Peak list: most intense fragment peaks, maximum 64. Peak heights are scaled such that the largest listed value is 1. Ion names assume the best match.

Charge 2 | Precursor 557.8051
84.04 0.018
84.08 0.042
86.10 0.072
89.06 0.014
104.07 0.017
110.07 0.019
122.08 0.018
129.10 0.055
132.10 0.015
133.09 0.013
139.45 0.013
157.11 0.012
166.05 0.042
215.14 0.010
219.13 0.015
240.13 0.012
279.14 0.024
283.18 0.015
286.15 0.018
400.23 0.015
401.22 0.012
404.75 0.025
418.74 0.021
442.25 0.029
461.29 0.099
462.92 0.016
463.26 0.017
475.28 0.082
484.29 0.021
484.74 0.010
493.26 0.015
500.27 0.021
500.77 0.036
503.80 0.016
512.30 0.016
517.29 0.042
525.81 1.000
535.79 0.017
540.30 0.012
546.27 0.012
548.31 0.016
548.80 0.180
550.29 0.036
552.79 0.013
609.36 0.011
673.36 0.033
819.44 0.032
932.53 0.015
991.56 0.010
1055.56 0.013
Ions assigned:
166.05  y1
279.14  y2
673.36  y6
286.15  b2
442.25  b3
418.74  b7++
475.28  b8++
215.14  y2-CH4SO
609.36  y6-CH4SO
819.44  b7-NH3
932.53  b8-NH3
525.81  precursor-CH4SO++
548.80  precursor-H2O++
84.04  immonium E-H2O
86.10  immonium L/I
Assignment: RERPPTVIM(ox) [near certain]
Mods: oxidation on M9 | Molecular formula: C47H83N15O14S | Calculated mass: 1113.5965 Da | Share of listed intensity explained: 68% | Cleavages seen: 4 of 8 | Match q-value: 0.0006 | Protein: Serine/threonine-protein kinase TAO2 (TAOK2, Q9UL54) | Location: 283-291 | Protein's organism: Homo sapiens | Measured neutral mass: 1113.596 Da | Residues the ladder does not order: R1-E2, P4-V7

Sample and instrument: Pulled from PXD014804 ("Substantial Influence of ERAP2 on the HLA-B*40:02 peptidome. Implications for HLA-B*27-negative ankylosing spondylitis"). Species of origin: Homo sapiens. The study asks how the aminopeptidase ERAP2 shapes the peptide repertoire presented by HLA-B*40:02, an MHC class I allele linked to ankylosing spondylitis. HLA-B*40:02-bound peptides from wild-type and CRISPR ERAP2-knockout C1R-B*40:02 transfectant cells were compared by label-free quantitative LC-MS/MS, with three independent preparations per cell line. Recorded for this sample: strain: HMy2.C1R transfected with HLA-B*40:02; material: B lymphoblastoid cells; extract: HLA class I-bound peptides (W6/32 immunoaffinity, acid elution). Undigested sample; no protease applied. How were the spectra acquired? On Q Exactive, using HCD.